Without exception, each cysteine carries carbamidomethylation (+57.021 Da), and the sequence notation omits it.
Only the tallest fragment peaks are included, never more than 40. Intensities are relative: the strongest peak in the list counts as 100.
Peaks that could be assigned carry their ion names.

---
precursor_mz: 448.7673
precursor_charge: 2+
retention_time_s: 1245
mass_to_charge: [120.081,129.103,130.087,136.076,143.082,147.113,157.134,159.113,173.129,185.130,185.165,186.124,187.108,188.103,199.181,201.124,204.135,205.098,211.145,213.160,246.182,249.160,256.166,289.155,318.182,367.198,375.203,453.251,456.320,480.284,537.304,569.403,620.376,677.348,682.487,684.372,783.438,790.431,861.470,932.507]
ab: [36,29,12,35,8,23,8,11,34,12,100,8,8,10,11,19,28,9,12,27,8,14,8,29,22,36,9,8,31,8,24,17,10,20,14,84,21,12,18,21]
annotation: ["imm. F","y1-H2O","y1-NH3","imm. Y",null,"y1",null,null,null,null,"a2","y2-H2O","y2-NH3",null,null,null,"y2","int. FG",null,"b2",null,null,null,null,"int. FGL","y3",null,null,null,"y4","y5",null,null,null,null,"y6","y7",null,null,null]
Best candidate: IVFGLYGK, 0.99
Chemical formula: C45H69N9O10
Theoretical neutral mass: 895.5167 Da
Matched intensity: 60%
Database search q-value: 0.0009
Protein: Peptidyl-prolyl cis-trans isomerase (PF3D7_1115600, Q8IIK8)
Protein's organism: Plasmodium falciparum
Neutral mass: 895.520 Da
Order not fixed by the main ion series: none

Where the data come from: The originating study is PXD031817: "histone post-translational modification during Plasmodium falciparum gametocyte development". Sample source (organism): Plasmodium falciparum 3D7. Recorded for this sample: strain: 3D7; material: gametocytes; extract: acid-extracted histones, in-gel digest. Enzyme used for proteolysis: trypsin. The instrument in this experiment was Q Exactive Plus.